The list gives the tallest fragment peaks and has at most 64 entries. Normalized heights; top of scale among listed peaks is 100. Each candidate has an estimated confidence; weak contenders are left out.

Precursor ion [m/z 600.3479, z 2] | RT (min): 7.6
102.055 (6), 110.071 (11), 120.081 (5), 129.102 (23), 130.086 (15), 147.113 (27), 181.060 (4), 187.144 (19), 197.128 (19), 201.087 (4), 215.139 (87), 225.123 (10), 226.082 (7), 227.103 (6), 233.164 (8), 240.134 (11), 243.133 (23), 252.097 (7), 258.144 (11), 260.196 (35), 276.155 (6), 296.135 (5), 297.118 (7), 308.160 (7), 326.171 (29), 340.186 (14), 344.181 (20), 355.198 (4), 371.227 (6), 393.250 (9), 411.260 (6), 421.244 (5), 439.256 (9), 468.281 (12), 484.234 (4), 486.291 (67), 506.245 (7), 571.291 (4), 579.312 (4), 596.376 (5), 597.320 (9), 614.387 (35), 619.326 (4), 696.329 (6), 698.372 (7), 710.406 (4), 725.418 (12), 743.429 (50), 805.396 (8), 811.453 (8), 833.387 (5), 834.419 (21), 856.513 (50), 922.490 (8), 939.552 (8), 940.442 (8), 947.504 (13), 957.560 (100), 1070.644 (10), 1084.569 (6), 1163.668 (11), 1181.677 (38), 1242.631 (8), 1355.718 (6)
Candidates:
#1 ELTLEKPELK, probability 0.99
Elemental formula: C54H94N12O18
Calculated mass: 1198.6809 Da
Matched intensity: 70%
Cleavages seen: 9 of 9
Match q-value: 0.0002
Residues whose order the peaks leave open: none
Identified fragments: y1+ 147.113, y2+ 260.196, y4+ 486.291, y5+ 614.387, y6+ 743.429, y7+ 856.513, y8+ 957.560, y9+ 1070.644, b2+ 243.133, b3+ 344.181, b7+ 811.453, y1-H2O+ 129.102, y1-NH3+ 130.086, y3-H2O+ 371.227, y4-H2O+ 468.281, y5-H2O+ 596.376, y6-H2O+ 725.418, y8-H2O+ 939.552, b2-H2O+ 225.123, b3-H2O+ 326.171, b4-H2O+ 439.256, b8-H2O+ 922.490, a1+ 102.055, a2+ 215.139, internal PE 227.103, internal EK-H2O 240.134, internal EK 258.144, internal PEL 340.186, internal EKP 355.198
Further peaks fit a co-eluting peptide: QNAELTGHISQLTEEK, 3+, precursor 599.97. Ions: y2+ 276.155, y4+ 506.245, y5+ 619.326, y7+ 834.419, y8+ 947.504, y9+ 1084.569, y11+ 1242.631, y12+ 1355.718

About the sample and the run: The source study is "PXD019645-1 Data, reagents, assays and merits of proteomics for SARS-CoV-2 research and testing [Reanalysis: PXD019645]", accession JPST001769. The proteins underwent trypsin digestion. Mass spectrometer: Orbitrap Fusion Lumos.